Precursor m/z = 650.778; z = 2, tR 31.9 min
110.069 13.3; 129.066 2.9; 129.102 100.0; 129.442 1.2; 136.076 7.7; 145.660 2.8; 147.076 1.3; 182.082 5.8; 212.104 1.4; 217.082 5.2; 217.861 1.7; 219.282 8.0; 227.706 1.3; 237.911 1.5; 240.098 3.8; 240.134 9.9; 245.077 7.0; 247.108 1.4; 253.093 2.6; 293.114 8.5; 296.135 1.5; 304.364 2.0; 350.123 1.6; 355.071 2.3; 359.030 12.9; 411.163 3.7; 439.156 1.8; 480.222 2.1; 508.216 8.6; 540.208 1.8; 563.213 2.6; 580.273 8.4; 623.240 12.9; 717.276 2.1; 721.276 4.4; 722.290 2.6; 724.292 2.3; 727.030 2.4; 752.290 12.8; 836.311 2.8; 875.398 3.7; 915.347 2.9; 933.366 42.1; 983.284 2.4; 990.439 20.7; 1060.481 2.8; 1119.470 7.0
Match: [Gln->pyro-Glu]-QQKPDTGHDEY (99%)
PTMs: cyclisation to pyroglutamate on the N-terminus
Bonds covered: 8 of 10
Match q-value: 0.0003
From protein: A disintegrin and metalloproteinase with thrombospondin motifs 2 (ADAMTS2, O95450)
Position in protein: 349-359
Protein's organism: Homo sapiens
Measured neutral mass: 1299.541 Da
Order not shown by the fragments: Q1-Q2, T6-G7
Fragment annotation:
imm. H	110.069
imm. Y	136.076
y(1)	182.082
a(2)	212.104
b(2)	240.098
y(2)-H2O	293.114
internal-TGH	296.135
internal-DTGH	411.163
internal-GHDE	439.156
internal-PDTGH	508.216
y(4)	563.213
b(5)	580.273
internal-PDTGHD	623.240
y(6)	721.276
y(7)	836.311
b(8)	875.398
y(8)-H2O	915.347
y(8)	933.366
b(9)	990.439
b(10)	1119.470

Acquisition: The material is from Homo sapiens. Recorded for this sample: extract: MHC class I immunoprecipitated peptides. Enzyme field: none; sample not digested. The peptides were measured on orbitrap.